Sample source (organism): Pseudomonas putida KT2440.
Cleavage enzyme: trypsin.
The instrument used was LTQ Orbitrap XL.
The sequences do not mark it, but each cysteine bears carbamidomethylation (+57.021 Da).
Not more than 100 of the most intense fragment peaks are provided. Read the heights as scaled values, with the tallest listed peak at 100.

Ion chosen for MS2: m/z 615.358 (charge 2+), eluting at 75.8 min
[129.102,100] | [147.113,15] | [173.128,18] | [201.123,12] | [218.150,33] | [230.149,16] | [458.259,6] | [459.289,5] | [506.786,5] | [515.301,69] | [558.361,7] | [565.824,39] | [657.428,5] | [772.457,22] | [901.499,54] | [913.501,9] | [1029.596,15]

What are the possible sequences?
1. VTKEDVVAAVAK | 0.99

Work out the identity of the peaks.
m/z 147.113: y1
m/z 218.150: y2
m/z 459.289: y5
m/z 558.361: y6
m/z 657.428: y7
m/z 772.457: y8
m/z 901.499: y9
m/z 1029.596: y10
m/z 515.301: y10^2+
m/z 565.824: y11^2+
m/z 201.123: b2
m/z 458.259: b4
m/z 913.501: b9
m/z 506.786: b10^2+
m/z 129.102: y1-H2O
m/z 173.128: a2
m/z 230.149: int TK

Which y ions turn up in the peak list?
y1, y2, y5, y6, y7, y8, y9, y10 and y11.

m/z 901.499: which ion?
m/z 901.499 = y9; the last 9 residues (EDVVAAVAK), charge 1+.

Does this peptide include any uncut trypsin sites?
Uncut after K3; total 1.

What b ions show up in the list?
b2, b4, b9 and b10.